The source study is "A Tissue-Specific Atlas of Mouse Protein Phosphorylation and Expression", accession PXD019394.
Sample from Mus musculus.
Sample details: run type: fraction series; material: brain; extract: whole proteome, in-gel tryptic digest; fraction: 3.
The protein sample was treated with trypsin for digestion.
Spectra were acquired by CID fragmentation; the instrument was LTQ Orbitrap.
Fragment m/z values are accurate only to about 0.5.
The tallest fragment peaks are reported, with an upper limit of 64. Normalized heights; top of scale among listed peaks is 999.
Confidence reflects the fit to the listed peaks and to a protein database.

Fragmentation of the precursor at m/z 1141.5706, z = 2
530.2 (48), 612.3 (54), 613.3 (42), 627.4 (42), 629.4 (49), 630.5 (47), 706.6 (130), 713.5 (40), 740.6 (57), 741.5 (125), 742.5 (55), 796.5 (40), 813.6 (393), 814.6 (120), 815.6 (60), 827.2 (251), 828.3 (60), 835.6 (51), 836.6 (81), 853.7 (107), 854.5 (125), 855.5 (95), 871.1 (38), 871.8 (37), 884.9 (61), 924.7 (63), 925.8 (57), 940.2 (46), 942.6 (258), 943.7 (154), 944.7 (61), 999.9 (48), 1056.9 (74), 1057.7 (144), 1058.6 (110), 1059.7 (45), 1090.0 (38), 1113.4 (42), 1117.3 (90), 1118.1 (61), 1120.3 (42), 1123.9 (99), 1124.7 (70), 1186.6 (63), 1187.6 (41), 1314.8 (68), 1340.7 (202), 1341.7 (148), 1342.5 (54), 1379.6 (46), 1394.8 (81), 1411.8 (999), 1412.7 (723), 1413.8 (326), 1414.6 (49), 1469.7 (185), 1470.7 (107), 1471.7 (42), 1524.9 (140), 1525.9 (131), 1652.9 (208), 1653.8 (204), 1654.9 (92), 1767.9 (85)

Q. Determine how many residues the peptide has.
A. A total of 22 residues.

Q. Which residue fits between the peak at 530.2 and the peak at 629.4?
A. The residue matching the gap of 99.2 is valine (V), residue mass 99.1.

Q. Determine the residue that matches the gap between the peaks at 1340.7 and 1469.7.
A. The gap equals 129.0 and corresponds to glutamate (E), which has a residue mass of 129.0.

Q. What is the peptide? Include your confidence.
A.
#1 IGNTEDGALPKEDEPSVGQVAR - 99%

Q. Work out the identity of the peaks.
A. {"530.2": "y5", "629.4": "y6", "813.6": "y8", "942.6": "y9", "1057.7": "y10", "1186.6": "y11", "1314.8": "y12", "1411.8": "y13", "706.6": "y13++", "1524.9": "y14", "1652.9": "y16", "827.2": "y16++", "1767.9": "y17", "1340.7": "b13", "1469.7": "b14", "796.5": "y8-NH3", "1394.8": "y13-NH3", "612.3": "b6-H2O", "741.5": "b8-NH3", "854.5": "b9-NH3", "742.5": "b8-NH3 M+1", "814.6": "y8 M+1", "943.7": "y9 M+1", "1058.6": "y10 M+1", "1187.6": "y11 M+1", "1341.7": "b13 M+1", "1412.7": "y13 M+1", "1470.7": "b14 M+1", "1525.9": "y14 M+1"}

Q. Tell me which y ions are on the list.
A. y5, y6, y8, y9, y10, y11, y12, y13, y14, y16 and y17.

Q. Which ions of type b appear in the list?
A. b13 and b14.